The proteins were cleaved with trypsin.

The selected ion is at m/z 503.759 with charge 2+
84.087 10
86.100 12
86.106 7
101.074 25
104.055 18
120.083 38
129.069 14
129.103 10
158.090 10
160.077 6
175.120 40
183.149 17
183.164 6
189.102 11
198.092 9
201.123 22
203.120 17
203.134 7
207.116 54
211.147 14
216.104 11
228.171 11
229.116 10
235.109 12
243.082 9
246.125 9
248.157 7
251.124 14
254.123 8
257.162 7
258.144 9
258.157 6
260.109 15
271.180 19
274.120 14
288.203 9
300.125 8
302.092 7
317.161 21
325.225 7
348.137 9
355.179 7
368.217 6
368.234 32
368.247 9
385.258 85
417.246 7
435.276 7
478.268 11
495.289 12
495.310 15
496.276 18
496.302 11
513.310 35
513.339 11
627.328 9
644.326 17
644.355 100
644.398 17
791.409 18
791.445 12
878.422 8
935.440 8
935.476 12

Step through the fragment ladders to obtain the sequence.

With m/z 503.759 and charge 2+, the precursor has a neutral mass of 1005.503 Da.

y ions in order from the C-terminus, measured from water plus a proton (19.018):
y1 175.120: +156.102 = R
y2 288.203: +113.083 = L/I
y3 385.258: +97.055 = P
y4 513.310: +128.052 = Q
y5 644.355: +131.045 = M
y6 791.409: +147.054 = F
y8 935.476: +144.067 = possibly G + S
How far from the last y ion to MH+? 71.03 = A

Result: A<144.067>FMQPLR, incomplete where a mass is shown. L stands for leucine or isoleucine, which have the same mass.

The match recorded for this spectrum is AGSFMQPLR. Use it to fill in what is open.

144.067 = GS (calculated 144.053)
Peptide mass: 1005.507 Da (calculated).

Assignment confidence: very strong
Annotation: [(104.055, "immonium M"), (120.083, "immonium F"), (158.090, "y1-NH3"), (175.120, "y1"), (235.109, "int. SF"), (257.162, "y4 2+"), (260.109, "int. MQ"), (271.180, "y2-NH3"), (288.203, "y2"), (368.234, "y3-NH3"), (385.258, "y3"), (513.310, "y4"), (627.328, "y5-NH3"), (644.355, "y5"), (791.409, "y6"), (935.476, "y8")]